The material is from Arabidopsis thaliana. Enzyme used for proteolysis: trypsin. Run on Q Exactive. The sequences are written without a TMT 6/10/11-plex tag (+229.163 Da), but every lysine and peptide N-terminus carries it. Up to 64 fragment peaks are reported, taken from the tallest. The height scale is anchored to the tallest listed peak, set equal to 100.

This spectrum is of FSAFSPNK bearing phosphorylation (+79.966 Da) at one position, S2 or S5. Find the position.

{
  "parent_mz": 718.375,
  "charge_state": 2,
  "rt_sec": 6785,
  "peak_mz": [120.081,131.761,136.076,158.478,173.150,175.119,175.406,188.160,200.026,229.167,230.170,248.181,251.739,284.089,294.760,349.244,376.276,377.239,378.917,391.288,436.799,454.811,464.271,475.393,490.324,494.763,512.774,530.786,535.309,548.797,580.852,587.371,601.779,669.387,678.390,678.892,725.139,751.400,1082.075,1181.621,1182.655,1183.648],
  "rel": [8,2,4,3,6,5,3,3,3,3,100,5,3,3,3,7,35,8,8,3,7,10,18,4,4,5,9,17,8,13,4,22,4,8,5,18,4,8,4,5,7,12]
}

On the basis of b2 at 464.271 and b3 at 535.309, the site that fits is S5, not S2. S5 is the modified position, so the peptide reads FSAFS[Phospho]PNK.

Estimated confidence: 99%
Peak assignments: 230.170 tag ion; 376.276 y1; 587.371 y3; 464.271 b2; 751.400 b5-H3PO4; 669.387 p-H3PO4²⁺; 120.081 F immonium; 535.309 b3; 377.239 b1; 349.244 a1; 490.324 y2